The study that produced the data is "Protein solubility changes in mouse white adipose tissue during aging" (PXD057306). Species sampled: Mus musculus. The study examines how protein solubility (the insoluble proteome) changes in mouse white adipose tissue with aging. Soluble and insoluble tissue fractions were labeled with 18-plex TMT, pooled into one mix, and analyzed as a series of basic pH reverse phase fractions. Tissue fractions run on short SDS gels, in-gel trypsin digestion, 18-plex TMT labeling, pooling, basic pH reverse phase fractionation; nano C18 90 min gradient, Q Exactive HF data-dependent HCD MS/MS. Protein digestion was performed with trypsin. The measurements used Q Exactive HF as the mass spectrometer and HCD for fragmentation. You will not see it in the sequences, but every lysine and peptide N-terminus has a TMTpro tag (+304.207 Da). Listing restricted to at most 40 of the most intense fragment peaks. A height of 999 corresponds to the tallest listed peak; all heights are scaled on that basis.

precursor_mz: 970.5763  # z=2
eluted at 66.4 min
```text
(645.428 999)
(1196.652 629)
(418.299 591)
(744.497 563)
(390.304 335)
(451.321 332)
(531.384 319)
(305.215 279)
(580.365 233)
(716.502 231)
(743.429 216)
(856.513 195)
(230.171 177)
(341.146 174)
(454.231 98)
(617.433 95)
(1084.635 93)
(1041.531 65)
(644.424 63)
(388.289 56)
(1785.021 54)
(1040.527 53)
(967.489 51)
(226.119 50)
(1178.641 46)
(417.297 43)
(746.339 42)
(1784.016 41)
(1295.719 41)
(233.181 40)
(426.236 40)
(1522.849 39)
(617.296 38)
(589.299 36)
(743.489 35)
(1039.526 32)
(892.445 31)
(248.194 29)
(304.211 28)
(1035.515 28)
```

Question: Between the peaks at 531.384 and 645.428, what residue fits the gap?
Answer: Subtraction gives 114.044, which matches the residue mass of asparagine (N) (114.043).

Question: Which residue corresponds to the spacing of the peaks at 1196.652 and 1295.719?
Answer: The spacing comes out at 99.067. That corresponds to valine (V), residue mass 99.068.

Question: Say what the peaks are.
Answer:
- y1, 451.321
- y2, 580.365
- y3, 743.429
- y4, 856.513
- y7, 1196.652
- y8, 1295.719
- y10, 1522.849
- b1, 418.299
- b2, 531.384
- b3, 645.428
- b4, 744.497
- b7, 1084.635
- y7-H2O, 1178.641
- a1, 390.304
- a3, 617.433
- a4, 716.502
- PQ internal, 226.119
- PQD internal, 341.146
- PQDL internal, 454.231
- PQDLY internal, 617.296
- PQDLYE internal, 746.339
- tag ion, 305.215

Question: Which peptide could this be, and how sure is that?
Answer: ILNVPQDLYEK 99%

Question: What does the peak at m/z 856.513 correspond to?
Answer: The annotation at m/z 856.513 is y4, which stands for the last 4 residues (LYEK), charge 1+.